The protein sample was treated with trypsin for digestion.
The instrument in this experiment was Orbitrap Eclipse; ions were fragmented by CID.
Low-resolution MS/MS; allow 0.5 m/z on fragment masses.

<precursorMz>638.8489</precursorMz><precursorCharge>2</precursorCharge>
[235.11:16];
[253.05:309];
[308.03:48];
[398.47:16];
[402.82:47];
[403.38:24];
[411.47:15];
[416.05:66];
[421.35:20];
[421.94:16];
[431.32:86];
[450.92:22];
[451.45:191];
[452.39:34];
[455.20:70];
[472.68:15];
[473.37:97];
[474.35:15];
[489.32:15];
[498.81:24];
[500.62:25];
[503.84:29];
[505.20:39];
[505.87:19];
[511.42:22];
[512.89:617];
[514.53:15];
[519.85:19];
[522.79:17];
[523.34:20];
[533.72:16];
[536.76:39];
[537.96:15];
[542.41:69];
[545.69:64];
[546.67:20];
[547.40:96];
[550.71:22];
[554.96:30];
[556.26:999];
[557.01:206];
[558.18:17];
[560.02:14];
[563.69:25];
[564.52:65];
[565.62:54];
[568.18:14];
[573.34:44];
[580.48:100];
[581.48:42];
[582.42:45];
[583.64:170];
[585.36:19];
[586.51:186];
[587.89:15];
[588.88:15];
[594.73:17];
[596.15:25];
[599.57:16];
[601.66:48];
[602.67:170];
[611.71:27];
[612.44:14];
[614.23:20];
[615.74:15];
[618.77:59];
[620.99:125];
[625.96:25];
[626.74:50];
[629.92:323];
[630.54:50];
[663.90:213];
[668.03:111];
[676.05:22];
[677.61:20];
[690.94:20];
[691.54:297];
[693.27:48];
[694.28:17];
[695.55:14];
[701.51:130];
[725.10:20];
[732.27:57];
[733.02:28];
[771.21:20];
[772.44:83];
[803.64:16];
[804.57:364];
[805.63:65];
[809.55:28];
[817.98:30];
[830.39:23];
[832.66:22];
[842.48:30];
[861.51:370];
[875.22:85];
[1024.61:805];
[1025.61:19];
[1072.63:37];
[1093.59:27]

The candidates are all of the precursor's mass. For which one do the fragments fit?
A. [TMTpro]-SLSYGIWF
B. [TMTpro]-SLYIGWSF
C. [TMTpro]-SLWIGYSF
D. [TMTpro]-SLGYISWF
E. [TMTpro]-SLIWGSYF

The answer is C. Matched b and y ions stand at 2 for A, 5 for B, 10 for C, 3 for D and 7 for E.

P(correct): 99%
Annotated peaks:
y2: 253.05
y4-H2O: 455.20
y4: 473.37
y4+i: 474.35
y5: 586.51
precursor-H2O^2: 629.92
b3: 691.54
y6: 772.44
b4: 804.57
b4+i: 805.63
b5: 861.51
b6: 1024.61
b6+i: 1025.61
b7-H2O: 1093.59